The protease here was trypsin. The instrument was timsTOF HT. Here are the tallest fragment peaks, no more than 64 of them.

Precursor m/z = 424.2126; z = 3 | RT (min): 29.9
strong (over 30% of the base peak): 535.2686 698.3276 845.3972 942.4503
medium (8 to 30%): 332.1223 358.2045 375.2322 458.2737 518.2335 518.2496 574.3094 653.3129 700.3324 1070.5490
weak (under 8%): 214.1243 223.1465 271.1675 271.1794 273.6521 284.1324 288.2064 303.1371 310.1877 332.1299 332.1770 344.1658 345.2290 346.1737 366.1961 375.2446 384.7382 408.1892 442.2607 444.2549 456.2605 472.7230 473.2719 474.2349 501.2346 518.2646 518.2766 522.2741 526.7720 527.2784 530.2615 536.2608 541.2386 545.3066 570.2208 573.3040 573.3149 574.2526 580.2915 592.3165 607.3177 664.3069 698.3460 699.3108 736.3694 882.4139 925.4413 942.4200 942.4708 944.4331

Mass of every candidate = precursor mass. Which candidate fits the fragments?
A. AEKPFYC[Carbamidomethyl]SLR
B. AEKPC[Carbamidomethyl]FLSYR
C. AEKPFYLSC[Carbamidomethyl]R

A, sequence AEKPFYC[Carbamidomethyl]SLR. Matched b and y ions by option: 9 for A, 3 for B and 7 for C.

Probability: 0.99
Fragment matches:
| m/z | ion |
|---|---|
| 288.2064 | y2 |
| 375.2322 | y3 |
| 535.2686 | y4 |
| 698.3276 | y5 |
| 845.3972 | y6 |
| 942.4503 | y7 |
| 1070.5490 | y8 |
| 573.3040 | b5 |
| 736.3694 | b6 |
| 271.1794 | y2-NH3 |
| 358.2045 | y3-NH3 |
| 518.2335 | y4-NH3 |
| 526.7720 | y8-H2O 2+ |
| 545.3066 | a5 |
| 408.1892 | internal-PFY |